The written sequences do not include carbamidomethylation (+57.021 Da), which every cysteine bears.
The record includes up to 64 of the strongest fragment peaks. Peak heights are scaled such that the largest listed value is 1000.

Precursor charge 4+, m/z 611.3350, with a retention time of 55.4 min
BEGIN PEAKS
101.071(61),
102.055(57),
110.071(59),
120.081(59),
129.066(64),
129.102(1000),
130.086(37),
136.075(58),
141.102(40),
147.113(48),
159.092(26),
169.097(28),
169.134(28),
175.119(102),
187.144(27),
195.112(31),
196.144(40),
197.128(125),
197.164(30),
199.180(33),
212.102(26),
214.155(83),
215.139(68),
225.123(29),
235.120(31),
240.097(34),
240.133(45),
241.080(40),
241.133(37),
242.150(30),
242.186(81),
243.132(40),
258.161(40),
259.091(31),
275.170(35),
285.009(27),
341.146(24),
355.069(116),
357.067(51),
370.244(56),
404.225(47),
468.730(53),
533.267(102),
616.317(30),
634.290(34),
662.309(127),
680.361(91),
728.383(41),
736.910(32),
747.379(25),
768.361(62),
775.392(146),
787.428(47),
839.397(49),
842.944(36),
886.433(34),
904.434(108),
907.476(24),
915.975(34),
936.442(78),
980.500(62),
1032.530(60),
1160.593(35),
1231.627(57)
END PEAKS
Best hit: LKQIEEQTIKAQKELEEQTR - near certain, 99%
Modified residues: none
Monoisotopic mass: 2441.3126 Da
Mass error: -0.7 ppm
Matched intensity: 33%
Bonds covered: 16 of 19
Species: Homo sapiens
Observed mass: 2441.311 Da
Fragment assignments: 101.071 -> imm(Q), 102.055 -> imm(E), 175.119 -> y1+, 242.186 -> b2+, 370.244 -> b3+, 404.225 -> y3+, 533.267 -> y4+, 616.317 -> y10++, 662.309 -> y5+, 680.361 -> y11++, 736.910 -> y12++, 775.392 -> y6+, 787.428 -> y13++, 842.944 -> y14-NH3++, 886.433 -> y7-H2O+, 904.434 -> y7+, 915.975 -> y15++, 980.500 -> y16++, 1032.530 -> y8+, 1160.593 -> y9+, 1231.627 -> y10+

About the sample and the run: The sample was taken from Homo sapiens. Experimental condition: material: primary fibroblasts; treatment: interleukin 1-beta; extract: cytoplasmic fraction; method: Q Exactive, data-dependent, label-free. Digested with trypsin. Tandem mass spectra were obtained by HCD.